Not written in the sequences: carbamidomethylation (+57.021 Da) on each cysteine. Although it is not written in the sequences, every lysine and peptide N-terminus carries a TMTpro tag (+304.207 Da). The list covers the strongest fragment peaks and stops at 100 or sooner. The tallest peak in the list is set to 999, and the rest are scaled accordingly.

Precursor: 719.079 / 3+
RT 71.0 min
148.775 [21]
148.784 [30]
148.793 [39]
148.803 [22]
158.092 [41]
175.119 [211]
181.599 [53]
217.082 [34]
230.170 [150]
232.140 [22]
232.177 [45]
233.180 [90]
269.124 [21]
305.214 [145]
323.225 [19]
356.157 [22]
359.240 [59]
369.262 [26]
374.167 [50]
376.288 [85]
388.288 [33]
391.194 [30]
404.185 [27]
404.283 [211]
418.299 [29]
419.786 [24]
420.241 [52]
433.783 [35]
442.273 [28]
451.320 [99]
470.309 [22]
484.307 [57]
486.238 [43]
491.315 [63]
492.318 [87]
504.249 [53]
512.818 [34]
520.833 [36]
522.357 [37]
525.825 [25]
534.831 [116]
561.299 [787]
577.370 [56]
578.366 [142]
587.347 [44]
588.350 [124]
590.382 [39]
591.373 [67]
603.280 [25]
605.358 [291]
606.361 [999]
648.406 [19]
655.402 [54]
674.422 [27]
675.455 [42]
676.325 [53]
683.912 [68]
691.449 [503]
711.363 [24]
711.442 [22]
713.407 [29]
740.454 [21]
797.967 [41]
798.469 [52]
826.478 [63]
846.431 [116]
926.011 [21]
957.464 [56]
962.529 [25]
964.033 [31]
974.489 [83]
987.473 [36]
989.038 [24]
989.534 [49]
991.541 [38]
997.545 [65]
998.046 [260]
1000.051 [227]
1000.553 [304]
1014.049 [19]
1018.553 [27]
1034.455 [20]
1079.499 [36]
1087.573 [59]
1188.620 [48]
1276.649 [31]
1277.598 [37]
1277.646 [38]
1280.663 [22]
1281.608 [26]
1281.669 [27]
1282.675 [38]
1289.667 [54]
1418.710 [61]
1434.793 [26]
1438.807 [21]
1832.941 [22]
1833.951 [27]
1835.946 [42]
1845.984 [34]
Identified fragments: 175.119 = y1 +R, 391.194 = y3 +SE, 561.299 = y5 +GL, 676.325 = y6 +D, 846.431 = y8 +GL, 974.489 = y9 +Q, 1087.573 = y10 +I, 1188.620 = y11 +T, 1289.667 = y12 +T, 1418.710 = y13 +E, 369.262 = b1(2+) +K, 433.783 = b2(2+) +E, 484.307 = b3(2+) +T, 534.831 = b4(2+) +T, 591.373 = b5(2+) +I, 655.402 = b6(2+) +Q, 683.912 = b7(2+) +G, 740.454 = b8(2+) +L, 797.967 = b9(2+) +D, 826.478 = b10(2+) +G, 158.092 = y1-NH3, 374.167 = y3-NH3, 957.464 = y9-NH3, 525.825 = b4-H2O(2+), 713.407 = prec-NH3(3+), 305.214 = cleaved tag, 798.469 = b9(2+)+i
Candidates:
1) KETTIQGLDGLSER	high, 99%
PTMs: only the fixed ones | Chemical formula: C80[13C]14H161N21[15N]4O31 | Matched intensity: 31% | Bonds covered: 12 of 13 | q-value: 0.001 | Organism: Mus musculus | Neutral mass: 2154.215 Da | Peptide ends: one end was not made by the enzyme | Order taken from the database: S12-E13

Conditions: Species: Mus musculus. Experimental condition: material: liver; mixed channels: liver from 8 mouse strains (129S1/SvImJ, A/J, C57BL/6J, CAST/EiJ, NOD/ShiLtJ, NZO/HlLtJ, PWK/PhJ, WSB/EiJ). Protein digestion was performed with trypsin. Measured on Orbitrap Eclipse (HCD).